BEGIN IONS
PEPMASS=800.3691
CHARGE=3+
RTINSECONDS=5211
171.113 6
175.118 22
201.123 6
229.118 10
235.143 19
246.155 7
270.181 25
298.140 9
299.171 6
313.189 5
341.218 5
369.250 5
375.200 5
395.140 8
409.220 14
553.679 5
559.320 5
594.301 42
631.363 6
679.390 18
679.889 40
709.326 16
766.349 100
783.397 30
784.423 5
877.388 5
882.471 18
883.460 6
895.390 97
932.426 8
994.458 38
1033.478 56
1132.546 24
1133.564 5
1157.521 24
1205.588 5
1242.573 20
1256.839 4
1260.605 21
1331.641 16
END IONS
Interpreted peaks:
- 175.118: y1 +R
- 246.155: y2 +A
- 409.220: y3 +Y
- 594.301: y5 +GQ
- 709.326: y6 +D
- 766.349: y7 +G
- 895.390: y8 +E
- 994.458: y9 +V
- 1157.521: y10 +Y
- 313.189: b3 +ALQ
- 783.397: b8
- 882.471: b9 +V
- 1242.573: b12 +EC[+57.0215]A
- 877.388: y8-H2O
- 201.123: VE-CO internal
- 229.118: VE internal
- 299.171: LQG internal
- 395.140: C[+57.0215]AY internal
Peptide: ALQGEQGVVEC[+57.0215]AYVEGDGQYAR 99%
Elemental formula: C101H155N29O37S
Error: -0.2 ppm
Matched intensity: 61%
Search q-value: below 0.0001
From protein: Malate dehydrogenase (mdh, P61891)
Protein positions: 241-262
Taxon: Escherichia coli
Observed mass: 2398.085 Da
Residues the ladder does not order: A1-Q3, G4-V8, E10-A12, G18-Q19

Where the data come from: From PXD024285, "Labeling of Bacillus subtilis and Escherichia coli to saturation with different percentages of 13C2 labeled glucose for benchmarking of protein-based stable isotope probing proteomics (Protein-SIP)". Species in the dataset: Escherichia coli and Bacillus subtilis subsp. subtilis 6051-HGW. The peptides result from digestion with trypsin. Spectra were acquired by HCD fragmentation; the instrument was Q Exactive Plus.